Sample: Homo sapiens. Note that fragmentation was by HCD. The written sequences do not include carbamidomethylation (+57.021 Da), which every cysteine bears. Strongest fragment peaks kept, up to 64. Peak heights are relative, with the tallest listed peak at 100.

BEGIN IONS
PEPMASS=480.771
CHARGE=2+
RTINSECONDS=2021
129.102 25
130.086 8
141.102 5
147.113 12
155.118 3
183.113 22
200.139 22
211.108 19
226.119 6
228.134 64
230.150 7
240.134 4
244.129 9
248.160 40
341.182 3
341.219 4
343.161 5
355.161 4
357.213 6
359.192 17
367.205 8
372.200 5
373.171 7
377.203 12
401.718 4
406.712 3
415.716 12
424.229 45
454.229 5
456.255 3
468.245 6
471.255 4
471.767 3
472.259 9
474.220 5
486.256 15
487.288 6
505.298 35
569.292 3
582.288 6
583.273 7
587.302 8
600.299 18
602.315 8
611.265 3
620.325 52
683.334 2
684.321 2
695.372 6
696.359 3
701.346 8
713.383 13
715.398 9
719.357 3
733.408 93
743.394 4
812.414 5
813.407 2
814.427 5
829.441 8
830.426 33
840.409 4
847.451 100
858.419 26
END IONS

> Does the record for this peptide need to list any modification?
No, none to report.

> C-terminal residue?
The residue is lysine (K).

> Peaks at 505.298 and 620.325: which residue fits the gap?
A difference of 115.027 is observed; it matches aspartate (D), residue mass 115.027.

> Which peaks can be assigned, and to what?
y1 147.11 | y2 248.16 | y3 377.20 | y4 505.30 | y5 620.33 | y6 733.41 | y6++ 367.21 | y7 847.45 | y7++ 424.23 | b2 228.13 | b3 341.22 | b6 713.38 | b7 814.43 | y1-H2O 129.10 | y1-NH3 130.09 | y2-H2O 230.15 | y3-H2O 359.19 | y4-H2O 487.29 | y5-H2O 602.32 | y6-H2O 715.40 | y7-H2O 829.44 | y7-NH3 830.43 | y7-NH3++ 415.72 | b2-NH3 211.11 | b6-H2O 695.37 | b6-NH3 696.36 | a2 200.14 | prec-H2O++ 471.77 | prec-NH3++ 472.26 | internal DK 244.13 | internal NLD 343.16 | internal DKE-H2O 355.16 | internal LDK 357.21 | internal DKE 373.17 | internal NLDK 471.26 | internal DKET 474.22 | internal LDKE 486.26

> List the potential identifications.
INLDKETK
Probability correct: 0.99

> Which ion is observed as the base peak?
The ion at m/z 847.451 is y7, corresponding to the last 7 residues (NLDKETK), charge 1+.

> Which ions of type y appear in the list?
y1, y2, y3, y4, y5, y6 and y7.

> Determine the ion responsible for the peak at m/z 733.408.
The peak at m/z 733.408 is the ion y6, which here means the last 6 residues (LDKETK), charge 1+.

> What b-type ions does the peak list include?
b2, b3, b6 and b7.